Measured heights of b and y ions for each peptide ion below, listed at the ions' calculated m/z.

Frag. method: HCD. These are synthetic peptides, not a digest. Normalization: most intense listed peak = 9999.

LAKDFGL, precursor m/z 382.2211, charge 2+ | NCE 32
> 132.102(5898) [y1]
> 185.128(1800) [b2]
> 189.123(3601) [y2]
> 313.223(300) [b3]
> 336.192(1000) [y3]
> 428.250(1300) [b4]
> 451.219(700) [y4]
> 575.319(500) [b5]
> 579.314(7699) [y5]
> 632.340(1999) [b6]
> 650.351(9999) [y6]

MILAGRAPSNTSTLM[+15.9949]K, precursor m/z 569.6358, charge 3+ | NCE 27
> 147.113(200) [y1]
> 245.132(1700) [b2]
> 294.148(200) [y2]
> 358.216(300) [b3]
> 639.827(1300) [y12 2+]
> 675.346(3000) [y13 2+]
> 731.888(9999) [y14 2+]
> 788.430(900) [y15 2+]

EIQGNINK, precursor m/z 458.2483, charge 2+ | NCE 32
> 147.113(1700) [y1]
> 243.134(800) [b2]
> 261.156(7499) [y2]
> 337.185(400) [y6 2+]
> 371.193(400) [b3]
> 374.240(2099) [y3]
> 488.283(900) [y4]
> 545.304(9999) [y5]
> 655.341(2300) [b6]
> 673.363(5497) [y6]
> 786.447(400) [y7]

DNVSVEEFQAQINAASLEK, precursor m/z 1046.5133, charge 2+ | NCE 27
> 147.113(1400) [y1]
> 230.077(9398) [b2]
> 276.155(1000) [y2]
> 329.146(5200) [b3]
> 389.239(1200) [y3]
> 416.178(3200) [b4]
> 476.271(5600) [y4]
> 515.246(800) [b5]
> 547.309(2900) [y5]
> 618.346(1899) [y6]
> 644.289(1600) [b6]
> 732.389(8500) [y7]
> 773.331(2900) [b7]
> 845.473(4499) [y8]
> 920.400(1899) [b8]
> 973.531(6098) [y9]
> 1044.568(9999) [y10]
> 1048.458(1100) [b9]
> 1119.495(2099) [b10]
> 1172.627(8398) [y11]
> 1247.554(600) [b11]
> 1319.695(8598) [y12]
> 1360.638(700) [b12]
> 1448.738(5297) [y13]
> 1545.718(600) [b14]
> 1577.781(8598) [y14]
> 1676.849(1700) [y15]
> 1763.881(2199) [y16]

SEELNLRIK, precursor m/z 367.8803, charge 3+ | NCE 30
> 147.113(1899) [y1]
> 217.082(3200) [b2]
> 260.197(1000) [y2]
> 265.195(500) [y4 2+]
> 322.216(1999) [y5 2+]
> 346.124(200) [b3]
> 378.758(2600) [y6 2+]
> 416.298(3000) [y3]
> 443.279(1400) [y7 2+]
> 507.801(400) [y8 2+]
> 529.382(4699) [y4]
> 643.425(9999) [y5]
> 756.509(2400) [y6]
> 885.552(200) [y7]

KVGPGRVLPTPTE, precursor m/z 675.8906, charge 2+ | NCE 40
> 148.060(1379) [y1]
> 228.171(1207) [b2]
> 249.108(6380) [y2]
> 285.192(517) [b3]
> 346.161(9999) [y3]
> 382.245(345) [b4]
> 404.264(862) [b8 2+]
> 447.209(690) [y4]
> 452.790(690) [b9 2+]
> 503.314(517) [b10 2+]
> 544.261(862) [y5]
> 595.367(1379) [b6]
> 657.345(345) [y6]
> 694.436(1034) [b7]
> 807.520(2759) [b8]
> 904.573(517) [b9]
> 912.515(172) [y8]
> 969.536(345) [y9]
> 1005.620(2068) [b10]
> 1066.589(1379) [y10]
> 1123.611(7238) [y11]
> 1222.679(2241) [y12]